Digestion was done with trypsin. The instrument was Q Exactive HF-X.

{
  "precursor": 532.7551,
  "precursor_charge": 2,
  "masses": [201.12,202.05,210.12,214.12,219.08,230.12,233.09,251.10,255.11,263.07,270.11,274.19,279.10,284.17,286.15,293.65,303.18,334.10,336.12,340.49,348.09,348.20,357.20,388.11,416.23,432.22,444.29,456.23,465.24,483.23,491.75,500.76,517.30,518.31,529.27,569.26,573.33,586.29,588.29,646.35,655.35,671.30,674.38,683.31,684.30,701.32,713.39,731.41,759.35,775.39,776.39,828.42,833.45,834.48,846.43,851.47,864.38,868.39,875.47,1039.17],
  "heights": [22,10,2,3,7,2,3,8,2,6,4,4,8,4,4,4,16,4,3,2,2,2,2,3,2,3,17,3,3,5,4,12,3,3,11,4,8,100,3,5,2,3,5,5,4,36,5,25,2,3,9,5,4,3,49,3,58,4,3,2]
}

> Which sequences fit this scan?
SIYDGPEQR
ID confidence: confident, 99%

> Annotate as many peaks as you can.
201.12 b(2) | 286.15 y(2)-NH3 | 293.65 y(5)++ | 303.18 y(2) | 336.12 int. YDG | 432.22 y(3) | 529.27 y(4) | 569.26 y(5)-NH3 | 586.29 y(5) | 683.31 y(6)-H2O | 684.30 y(6)-NH3 | 701.32 y(6) | 864.38 y(7)

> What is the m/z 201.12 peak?
m/z 201.12 corresponds to b(2), i.e. the first 2 residues (SI), charge 1+.

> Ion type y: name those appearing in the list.
y2, y3, y4, y5, y6 and y7.

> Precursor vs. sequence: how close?
The theoretical value, m/z 532.7540, yields a relative error of +2.1 ppm.